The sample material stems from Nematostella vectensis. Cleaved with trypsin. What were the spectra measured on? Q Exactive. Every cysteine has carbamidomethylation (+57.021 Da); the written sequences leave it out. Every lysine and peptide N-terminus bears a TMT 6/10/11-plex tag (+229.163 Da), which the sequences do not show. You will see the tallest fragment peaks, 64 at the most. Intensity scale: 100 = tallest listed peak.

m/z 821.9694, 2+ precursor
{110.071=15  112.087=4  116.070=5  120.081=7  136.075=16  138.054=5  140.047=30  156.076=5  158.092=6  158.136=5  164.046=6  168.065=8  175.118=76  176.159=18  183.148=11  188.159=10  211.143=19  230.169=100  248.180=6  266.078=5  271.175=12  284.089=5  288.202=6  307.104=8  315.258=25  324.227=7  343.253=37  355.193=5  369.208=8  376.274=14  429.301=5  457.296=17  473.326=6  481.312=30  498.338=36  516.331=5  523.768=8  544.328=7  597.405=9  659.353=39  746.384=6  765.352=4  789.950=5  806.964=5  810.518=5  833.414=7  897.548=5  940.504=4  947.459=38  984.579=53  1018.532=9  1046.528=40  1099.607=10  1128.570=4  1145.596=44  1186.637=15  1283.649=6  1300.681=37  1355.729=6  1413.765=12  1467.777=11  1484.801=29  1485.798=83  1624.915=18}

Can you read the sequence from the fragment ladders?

The precursor, m/z 821.9694 with charge state 2+, has neutral mass 1641.924 Da.

Take water plus a proton (19.018) as the start and read the y series from the C-terminus:
y1 175.118: +156.100 = R
y2 288.202: +113.084 = L/I
y4 498.338: +210.136 = a gap, perhaps L/I + P
y5 597.405: +99.067 = V
y7 810.518: +213.113 = a gap, perhaps G + R, or N + V
y8 897.548: +87.030 = S
y9 984.579: +87.031 = S
y10 1099.607: +115.028 = D
y11 1186.637: +87.030 = S
y12 1300.681: +114.044 = N
Subtracting the last y ion from MH+: 342.25 = L/I with the terminal +229.16

b series, N-terminal residue first, counted from a proton (1.007):
b1 343.253: +342.246 = L/I with the terminal +229.16
b2 457.296: +114.043 = N
b3 544.328: +87.032 = S
b4 659.353: +115.025 = D
b5 746.384: +87.031 = S
b6 833.414: +87.030 = S
b7 947.459: +114.045 = N
b8 1046.528: +99.069 = V
b9 1145.596: +99.068 = V
b11 1355.729: +210.133 = a gap, perhaps L/I + P
(MH+ - H2O) less the final b ion: 269.19 = a gap, perhaps L/I + R

Sequence with mass gaps: LNSDSSNVV[210.133 Da]LR. L is written for L/I.

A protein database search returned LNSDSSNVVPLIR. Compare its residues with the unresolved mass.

The gap of 210.133 is PL, calculated 210.137.
Its calculated mass is 1641.925 Da, and the precursor gives 1641.924.

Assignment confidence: 0.99
Peak labels:
175.118,y1
288.202,y2
498.338,y4
597.405,y5
810.518,y7
897.548,y8
984.579,y9
1099.607,y10
1186.637,y11
1300.681,y12
343.253,b1
457.296,b2
544.328,b3
659.353,b4
746.384,b5
833.414,b6
947.459,b7
1046.528,b8
1145.596,b9
1355.729,b11
158.092,y1-NH3
271.175,y2-NH3
481.312,y4-NH3
1283.649,y12-NH3
1128.570,b9-NH3
315.258,a1
429.301,a2
516.331,a3
1018.532,a8
183.148,internal PL-CO
211.143,internal PL
324.227,internal PLI
112.087,immonium R-NH3
230.169,cleaved tag